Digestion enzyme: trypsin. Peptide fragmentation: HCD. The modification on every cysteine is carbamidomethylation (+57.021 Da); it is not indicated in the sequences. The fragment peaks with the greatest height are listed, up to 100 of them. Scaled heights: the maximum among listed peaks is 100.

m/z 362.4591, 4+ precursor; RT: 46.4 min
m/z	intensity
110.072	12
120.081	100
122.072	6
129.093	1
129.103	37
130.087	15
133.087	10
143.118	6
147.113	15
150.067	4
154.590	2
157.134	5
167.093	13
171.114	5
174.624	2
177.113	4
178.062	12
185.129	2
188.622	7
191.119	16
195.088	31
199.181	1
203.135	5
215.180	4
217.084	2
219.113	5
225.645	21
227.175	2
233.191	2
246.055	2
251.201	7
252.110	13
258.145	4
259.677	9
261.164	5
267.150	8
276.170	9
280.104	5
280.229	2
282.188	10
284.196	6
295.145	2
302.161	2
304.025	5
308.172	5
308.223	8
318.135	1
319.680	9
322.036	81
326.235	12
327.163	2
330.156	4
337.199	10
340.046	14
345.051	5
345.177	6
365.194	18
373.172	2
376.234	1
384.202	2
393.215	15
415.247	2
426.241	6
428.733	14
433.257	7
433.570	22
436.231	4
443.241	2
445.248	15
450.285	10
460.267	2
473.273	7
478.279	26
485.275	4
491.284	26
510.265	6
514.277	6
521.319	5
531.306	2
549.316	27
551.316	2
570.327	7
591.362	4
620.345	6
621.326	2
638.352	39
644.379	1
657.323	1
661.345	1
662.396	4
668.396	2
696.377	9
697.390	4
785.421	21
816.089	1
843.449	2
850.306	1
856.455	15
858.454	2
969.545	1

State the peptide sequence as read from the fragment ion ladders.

Neutral mass 1445.807 Da (precursor m/z 362.4591, 4+).

y ions read from the C-terminal end; the starting point is water plus a proton (19.018):
y1 147.113: +128.095 = K
y? 491.284: +344.171 = a gap (residues unknown)
y? 638.352: +147.068 = F
y? 785.421: +147.069 = F
y? 856.455: +71.034 = A
y? 969.545: +113.090 = L/I
The gap from the last y ion to the whole peptide (MH+) is 477.27, which corresponds to a gap (residues unknown)

The b ions, taken from the N-terminus, build up from a proton (1.007):
b2 171.114: +170.107 = perhaps A + V, or G + L/I (order unknown)
b3 308.172: +137.058 = H
b4 365.194: +57.022 = G
b5 478.279: +113.085 = L/I
b6 591.362: +113.083 = L/I
b7 662.396: +71.034 = A

Result: [170.107 Da]HGLLAFF[344.171 Da]K, incomplete where a mass is shown. L stands for leucine or isoleucine, which have the same mass.

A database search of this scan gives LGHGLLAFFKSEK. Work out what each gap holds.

170.107 Da is LG, whose residues add up to 170.106.
344.171 Da is KSE, whose residues add up to 344.170.
The whole peptide comes to 1445.803 Da, against 1445.807 measured.

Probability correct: 99%
Fragment ions: 147.11 [y1] | 491.28 [y4] | 638.35 [y5] | 319.68 [y5 2+] | 785.42 [y6] | 393.22 [y6 2+] | 856.46 [y7] | 428.73 [y7 2+] | 969.55 [y8] | 485.28 [y8 2+] | 570.33 [y10 2+] | 426.24 [y11 3+] | 445.25 [y12 3+] | 171.11 [b2] | 308.17 [b3] | 154.59 [b3 2+] | 365.19 [b4] | 478.28 [b5] | 591.36 [b6] | 662.40 [b7] | 129.10 [y1-H2O] | 130.09 [y1-NH3] | 258.15 [y2-H2O] | 345.18 [y3-H2O] | 473.27 [y4-H2O] | 620.35 [y5-H2O] | 621.33 [y5-NH3] | 460.27 [b5-H2O] | 143.12 [a2] | 337.20 [a4] | 450.29 [a5] | 157.13 [int(LA-CO)] | 167.09 [int(GH-CO)] | 185.13 [int(LA)] | 191.12 [int(AF-CO)] | 195.09 [int(GH)] | 199.18 [int(LL-CO)] | 217.08 [int(SE)] | 219.11 [int(AF)] | 227.18 [int(LL)] | 252.11 [int(GHG)] | 267.15 [int(FF-CO)] | 276.17 [int(FK)] | 284.20 [int(GLL)] | 295.15 [int(FF)] | 110.07 [H immonium] | 120.08 [F immonium]